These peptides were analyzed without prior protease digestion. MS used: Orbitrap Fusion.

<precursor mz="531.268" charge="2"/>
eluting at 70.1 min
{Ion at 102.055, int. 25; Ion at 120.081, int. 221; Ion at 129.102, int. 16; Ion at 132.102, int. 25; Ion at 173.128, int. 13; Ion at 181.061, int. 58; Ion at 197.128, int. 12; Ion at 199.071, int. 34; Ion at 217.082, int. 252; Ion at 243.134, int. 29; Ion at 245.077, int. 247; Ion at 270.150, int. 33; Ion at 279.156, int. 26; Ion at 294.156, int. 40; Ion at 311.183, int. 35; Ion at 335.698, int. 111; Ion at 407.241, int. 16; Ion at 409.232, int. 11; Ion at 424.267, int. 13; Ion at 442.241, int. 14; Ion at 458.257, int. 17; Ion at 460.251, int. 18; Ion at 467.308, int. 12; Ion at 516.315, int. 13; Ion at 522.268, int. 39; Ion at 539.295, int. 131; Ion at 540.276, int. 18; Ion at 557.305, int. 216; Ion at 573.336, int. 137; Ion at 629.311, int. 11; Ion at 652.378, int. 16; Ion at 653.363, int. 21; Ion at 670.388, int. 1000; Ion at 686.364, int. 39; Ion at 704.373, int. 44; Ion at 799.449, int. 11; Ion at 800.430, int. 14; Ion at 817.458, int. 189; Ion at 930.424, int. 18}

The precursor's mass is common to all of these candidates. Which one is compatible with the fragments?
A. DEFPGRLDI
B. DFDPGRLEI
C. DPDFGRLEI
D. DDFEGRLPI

Final answer: A, DEFPGRLDI. b and y ions matched: 9 for A, 2 for B, 2 for C and 2 for D.

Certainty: 99%
Matched peaks: 132.102 (y1), 516.315 (y4), 573.336 (y5), 670.388 (y6), 335.698 (y6++), 817.458 (y7), 409.232 (y7++), 245.077 (b2), 930.424 (b8), 652.378 (y6-H2O), 653.363 (y6-NH3), 799.449 (y7-H2O), 800.430 (y7-NH3), 217.082 (a2), 522.268 (prec-H2O++), 311.183 (PGR internal), 424.267 (PGRL internal), 442.241 (GRLD internal), 539.295 (PGRLD internal), 102.055 (Imm-E), 120.081 (Imm-F)